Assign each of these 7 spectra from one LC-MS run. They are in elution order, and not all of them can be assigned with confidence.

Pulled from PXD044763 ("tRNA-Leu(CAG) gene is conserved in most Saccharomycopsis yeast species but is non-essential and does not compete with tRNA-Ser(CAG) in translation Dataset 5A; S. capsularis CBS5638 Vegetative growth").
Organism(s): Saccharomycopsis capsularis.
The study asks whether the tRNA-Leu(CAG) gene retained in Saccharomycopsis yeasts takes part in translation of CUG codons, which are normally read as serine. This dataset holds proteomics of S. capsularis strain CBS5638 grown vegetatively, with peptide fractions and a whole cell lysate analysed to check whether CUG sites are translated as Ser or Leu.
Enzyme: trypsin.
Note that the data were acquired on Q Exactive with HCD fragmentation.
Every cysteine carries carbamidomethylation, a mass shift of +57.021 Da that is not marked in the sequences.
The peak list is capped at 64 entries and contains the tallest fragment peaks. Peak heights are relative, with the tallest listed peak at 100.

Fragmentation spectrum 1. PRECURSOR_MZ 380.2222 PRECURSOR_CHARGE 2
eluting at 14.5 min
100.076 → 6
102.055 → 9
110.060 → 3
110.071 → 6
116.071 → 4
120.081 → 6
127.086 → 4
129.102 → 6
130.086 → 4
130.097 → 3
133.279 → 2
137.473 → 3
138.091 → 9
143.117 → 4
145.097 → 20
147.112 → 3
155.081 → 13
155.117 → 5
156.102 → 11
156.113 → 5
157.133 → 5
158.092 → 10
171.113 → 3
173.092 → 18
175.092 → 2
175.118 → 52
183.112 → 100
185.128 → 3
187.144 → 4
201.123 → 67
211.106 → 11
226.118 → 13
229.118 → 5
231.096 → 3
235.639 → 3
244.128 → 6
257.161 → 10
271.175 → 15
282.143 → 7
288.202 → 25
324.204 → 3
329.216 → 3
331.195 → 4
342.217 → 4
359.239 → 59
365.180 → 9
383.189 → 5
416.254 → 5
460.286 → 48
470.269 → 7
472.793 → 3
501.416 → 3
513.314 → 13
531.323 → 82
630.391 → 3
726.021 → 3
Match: EVATAIR
Posterior probability: 0.98
Elemental formula: C32H58N10O11
Theoretical neutral mass: 758.4287 Da
Precursor mass error: +1.6 ppm
Bond coverage: 6 of 6
Protein match: Small ribosomal subunit protein uS5 (DASC09_004760, A0AAV5QEY5)
Matched peaks:
100.076 → 6 "n/a"
102.055 → 9 "a1"
110.060 → 3 "n/a"
110.071 → 6 "n/a"
116.071 → 4 "n/a"
120.081 → 6 "n/a"
127.086 → 4 "n/a"
129.102 → 6 "n/a"
130.086 → 4 "n/a"
130.097 → 3 "n/a"
133.279 → 2 "n/a"
137.473 → 3 "n/a"
138.091 → 9 "n/a"
143.117 → 4 "internal-VA-CO"
145.097 → 20 "internal-AT-CO"
147.112 → 3 "n/a"
155.081 → 13 "internal-AT-H2O"
155.117 → 5 "n/a"
156.102 → 11 "n/a"
156.113 → 5 "n/a"
157.133 → 5 "internal-AI-CO"
158.092 → 10 "y1-NH3"
171.113 → 3 "internal-VA"
173.092 → 18 "internal-AT"
175.092 → 2 "n/a"
175.118 → 52 "y1"
183.112 → 100 "n/a"
185.128 → 3 "internal-AI"
187.144 → 4 "n/a"
201.123 → 67 "a2"
211.106 → 11 "b2-H2O"
226.118 → 13 "internal-ATA-H2O"
229.118 → 5 "b2"
231.096 → 3 "n/a"
235.639 → 3 "n/a"
244.128 → 6 "internal-ATA"
257.161 → 10 "y5-H2O++"
271.175 → 15 "y2-NH3"
282.143 → 7 "b3-H2O"
288.202 → 25 "y2"
324.204 → 3 "n/a"
329.216 → 3 "n/a"
331.195 → 4 "n/a"
342.217 → 4 "n/a"
359.239 → 59 "y3"
365.180 → 9 "n/a"
383.189 → 5 "b4-H2O"
416.254 → 5 "n/a"
460.286 → 48 "y4"
470.269 → 7 "n/a"
472.793 → 3 "n/a"
501.416 → 3 "n/a"
513.314 → 13 "y5-H2O"
531.323 → 82 "y5"
630.391 → 3 "y6"
726.021 → 3 "n/a"

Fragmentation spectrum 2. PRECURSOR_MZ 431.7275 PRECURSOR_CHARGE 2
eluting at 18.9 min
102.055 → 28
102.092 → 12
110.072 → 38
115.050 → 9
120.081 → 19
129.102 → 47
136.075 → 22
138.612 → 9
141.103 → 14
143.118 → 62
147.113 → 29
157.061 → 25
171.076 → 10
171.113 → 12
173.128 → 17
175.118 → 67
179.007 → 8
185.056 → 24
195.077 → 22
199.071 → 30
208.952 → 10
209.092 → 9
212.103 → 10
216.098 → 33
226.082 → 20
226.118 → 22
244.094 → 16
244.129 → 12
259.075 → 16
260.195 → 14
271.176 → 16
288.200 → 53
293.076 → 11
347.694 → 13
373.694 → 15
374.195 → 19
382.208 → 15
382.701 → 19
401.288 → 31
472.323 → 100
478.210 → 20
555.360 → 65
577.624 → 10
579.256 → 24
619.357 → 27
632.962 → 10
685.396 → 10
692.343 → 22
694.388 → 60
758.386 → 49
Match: NEM(ox)ALLR
Posterior probability: 0.99
Elemental formula: C35H63N11O12S
Theoretical neutral mass: 861.4378 Da
Precursor mass error: +3.0 ppm
Bond coverage: 5 of 6
Protein match: Ubiquinol--cytochrome-c reductase subunit (DASC09_014160, A0AAV5QHD9)
Matched peaks:
102.055 → 28 "E immonium"
102.092 → 12 "n/a"
110.072 → 38 "n/a"
115.050 → 9 "n/a"
120.081 → 19 "n/a"
129.102 → 47 "n/a"
136.075 → 22 "n/a"
138.612 → 9 "n/a"
141.103 → 14 "n/a"
143.118 → 62 "n/a"
147.113 → 29 "n/a"
157.061 → 25 "n/a"
171.076 → 10 "n/a"
171.113 → 12 "n/a"
173.128 → 17 "n/a"
175.118 → 67 "y1"
179.007 → 8 "n/a"
185.056 → 24 "n/a"
195.077 → 22 "n/a"
199.071 → 30 "n/a"
208.952 → 10 "n/a"
209.092 → 9 "n/a"
212.103 → 10 "n/a"
216.098 → 33 "a2"
226.082 → 20 "b2-H2O"
226.118 → 22 "n/a"
244.094 → 16 "b2"
244.129 → 12 "n/a"
259.075 → 16 "n/a"
260.195 → 14 "n/a"
271.176 → 16 "y2-NH3"
288.200 → 53 "y2"
293.076 → 11 "n/a"
347.694 → 13 "n/a"
373.694 → 15 "n/a"
374.195 → 19 "n/a"
382.208 → 15 "n/a"
382.701 → 19 "n/a"
401.288 → 31 "y3"
472.323 → 100 "y4"
478.210 → 20 "n/a"
555.360 → 65 "y5-CH4SO"
577.624 → 10 "n/a"
579.256 → 24 "n/a"
619.357 → 27 "y5"
632.962 → 10 "n/a"
685.396 → 10 "n/a"
692.343 → 22 "n/a"
694.388 → 60 "n/a"
758.386 → 49 "n/a"

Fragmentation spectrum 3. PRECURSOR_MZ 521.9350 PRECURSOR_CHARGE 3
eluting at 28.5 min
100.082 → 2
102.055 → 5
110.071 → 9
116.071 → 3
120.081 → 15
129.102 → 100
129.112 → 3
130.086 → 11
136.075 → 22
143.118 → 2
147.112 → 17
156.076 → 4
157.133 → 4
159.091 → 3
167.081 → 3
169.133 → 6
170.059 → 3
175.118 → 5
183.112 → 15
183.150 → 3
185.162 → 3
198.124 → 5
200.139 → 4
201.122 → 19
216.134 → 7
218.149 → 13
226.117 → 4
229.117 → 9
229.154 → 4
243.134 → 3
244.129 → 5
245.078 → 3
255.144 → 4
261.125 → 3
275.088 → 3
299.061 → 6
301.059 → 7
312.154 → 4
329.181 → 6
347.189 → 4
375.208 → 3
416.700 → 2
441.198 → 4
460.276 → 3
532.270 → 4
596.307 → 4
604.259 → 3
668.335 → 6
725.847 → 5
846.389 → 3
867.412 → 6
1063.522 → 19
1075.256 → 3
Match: not identified

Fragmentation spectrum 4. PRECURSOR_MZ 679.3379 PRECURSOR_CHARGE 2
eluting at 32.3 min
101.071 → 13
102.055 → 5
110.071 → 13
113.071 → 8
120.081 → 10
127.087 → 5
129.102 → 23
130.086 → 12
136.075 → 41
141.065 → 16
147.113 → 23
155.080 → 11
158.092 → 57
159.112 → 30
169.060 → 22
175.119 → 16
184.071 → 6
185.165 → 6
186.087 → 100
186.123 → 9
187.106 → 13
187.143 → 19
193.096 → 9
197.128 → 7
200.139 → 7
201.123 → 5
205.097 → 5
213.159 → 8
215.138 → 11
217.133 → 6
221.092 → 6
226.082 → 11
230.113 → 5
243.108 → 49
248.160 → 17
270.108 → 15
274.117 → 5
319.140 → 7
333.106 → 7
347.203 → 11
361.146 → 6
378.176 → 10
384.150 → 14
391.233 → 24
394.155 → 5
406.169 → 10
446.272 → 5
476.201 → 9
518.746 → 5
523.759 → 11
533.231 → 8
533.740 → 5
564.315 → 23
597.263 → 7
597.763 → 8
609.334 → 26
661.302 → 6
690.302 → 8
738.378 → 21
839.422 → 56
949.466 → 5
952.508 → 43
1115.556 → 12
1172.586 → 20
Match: NAGYLTEYVATR
Posterior probability: 0.99
Elemental formula: C60H92N16O20
Theoretical neutral mass: 1356.6674 Da
Precursor mass error: -4.5 ppm
Bond coverage: 9 of 11
Protein match: Mitogen-activated protein kinase (DASC09_025020, A0AAV5QKN1)
Matched peaks:
101.071 → 13 "n/a"
102.055 → 5 "E immonium"
110.071 → 13 "n/a"
113.071 → 8 "n/a"
120.081 → 10 "n/a"
127.087 → 5 "n/a"
129.102 → 23 "n/a"
130.086 → 12 "n/a"
136.075 → 41 "Y immonium"
141.065 → 16 "n/a"
147.113 → 23 "n/a"
155.080 → 11 "n/a"
158.092 → 57 "a2"
159.112 → 30 "n/a"
169.060 → 22 "b2-NH3"
175.119 → 16 "y1"
184.071 → 6 "n/a"
185.165 → 6 "n/a"
186.087 → 100 "b2"
186.123 → 9 "n/a"
187.106 → 13 "n/a"
187.143 → 19 "internal-LT-CO"
193.096 → 9 "internal-GY-CO"
197.128 → 7 "internal-LT-H2O"
200.139 → 7 "n/a"
201.123 → 5 "n/a"
205.097 → 5 "n/a"
213.159 → 8 "n/a"
215.138 → 11 "internal-LT"
217.133 → 6 "n/a"
221.092 → 6 "internal-GY"
226.082 → 11 "b3-NH3"
230.113 → 5 "n/a"
243.108 → 49 "b3"
248.160 → 17 "n/a"
270.108 → 15 "n/a"
274.117 → 5 "n/a"
319.140 → 7 "n/a"
333.106 → 7 "n/a"
347.203 → 11 "y3"
361.146 → 6 "n/a"
378.176 → 10 "a4"
384.150 → 14 "n/a"
391.233 → 24 "n/a"
394.155 → 5 "n/a"
406.169 → 10 "b4"
446.272 → 5 "y4"
476.201 → 9 "n/a"
518.746 → 5 "n/a"
523.759 → 11 "n/a"
533.231 → 8 "n/a"
533.740 → 5 "n/a"
564.315 → 23 "n/a"
597.263 → 7 "n/a"
597.763 → 8 "n/a"
609.334 → 26 "y5"
661.302 → 6 "n/a"
690.302 → 8 "n/a"
738.378 → 21 "y6"
839.422 → 56 "y7"
949.466 → 5 "n/a"
952.508 → 43 "y8"
1115.556 → 12 "n/a"
1172.586 → 20 "y10"

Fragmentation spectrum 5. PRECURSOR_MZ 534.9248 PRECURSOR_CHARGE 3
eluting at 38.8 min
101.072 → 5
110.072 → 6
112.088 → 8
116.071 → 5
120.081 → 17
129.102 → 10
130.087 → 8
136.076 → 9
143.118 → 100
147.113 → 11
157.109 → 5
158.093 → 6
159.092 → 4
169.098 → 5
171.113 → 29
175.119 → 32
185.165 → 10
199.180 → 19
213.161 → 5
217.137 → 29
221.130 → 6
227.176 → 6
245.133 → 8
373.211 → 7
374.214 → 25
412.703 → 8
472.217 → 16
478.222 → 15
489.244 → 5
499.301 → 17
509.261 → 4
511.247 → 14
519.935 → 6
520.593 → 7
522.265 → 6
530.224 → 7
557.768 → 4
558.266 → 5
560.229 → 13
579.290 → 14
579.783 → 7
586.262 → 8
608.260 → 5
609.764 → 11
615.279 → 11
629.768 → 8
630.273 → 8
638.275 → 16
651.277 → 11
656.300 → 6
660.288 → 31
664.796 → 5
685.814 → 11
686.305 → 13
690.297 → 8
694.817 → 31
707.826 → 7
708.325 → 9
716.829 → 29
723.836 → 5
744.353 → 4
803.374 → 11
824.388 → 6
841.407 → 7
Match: no confident match

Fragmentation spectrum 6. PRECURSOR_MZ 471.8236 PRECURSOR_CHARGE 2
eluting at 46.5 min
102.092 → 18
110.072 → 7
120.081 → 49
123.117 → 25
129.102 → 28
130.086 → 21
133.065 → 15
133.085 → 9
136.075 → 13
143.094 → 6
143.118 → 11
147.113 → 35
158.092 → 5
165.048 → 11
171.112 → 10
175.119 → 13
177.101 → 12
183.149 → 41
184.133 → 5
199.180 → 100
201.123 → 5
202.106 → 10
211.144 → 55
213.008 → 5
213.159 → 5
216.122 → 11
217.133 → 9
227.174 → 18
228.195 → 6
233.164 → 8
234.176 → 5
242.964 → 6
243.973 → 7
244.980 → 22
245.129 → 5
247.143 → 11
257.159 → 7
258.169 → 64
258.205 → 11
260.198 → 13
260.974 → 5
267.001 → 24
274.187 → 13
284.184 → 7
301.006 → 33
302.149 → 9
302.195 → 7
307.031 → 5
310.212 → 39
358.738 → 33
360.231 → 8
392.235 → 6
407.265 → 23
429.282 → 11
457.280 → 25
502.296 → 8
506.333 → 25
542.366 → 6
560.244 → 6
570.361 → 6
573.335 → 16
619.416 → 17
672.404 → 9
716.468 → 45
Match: unknown

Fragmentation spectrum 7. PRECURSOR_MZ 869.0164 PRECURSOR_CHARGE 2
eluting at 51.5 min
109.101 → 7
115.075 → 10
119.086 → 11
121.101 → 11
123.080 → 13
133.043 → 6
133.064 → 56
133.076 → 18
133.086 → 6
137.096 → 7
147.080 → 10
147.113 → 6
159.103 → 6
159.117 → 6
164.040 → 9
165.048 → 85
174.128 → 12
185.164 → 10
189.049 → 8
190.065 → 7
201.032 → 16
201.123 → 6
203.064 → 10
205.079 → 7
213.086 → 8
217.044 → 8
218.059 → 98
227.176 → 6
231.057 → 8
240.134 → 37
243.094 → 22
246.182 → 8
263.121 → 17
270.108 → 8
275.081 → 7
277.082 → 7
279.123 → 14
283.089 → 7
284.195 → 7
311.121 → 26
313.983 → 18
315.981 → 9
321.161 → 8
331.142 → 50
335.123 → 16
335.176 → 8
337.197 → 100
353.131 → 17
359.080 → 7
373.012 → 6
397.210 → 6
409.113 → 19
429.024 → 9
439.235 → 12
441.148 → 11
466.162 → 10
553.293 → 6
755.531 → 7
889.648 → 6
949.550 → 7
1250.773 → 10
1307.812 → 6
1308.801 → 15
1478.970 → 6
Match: no peptide assigned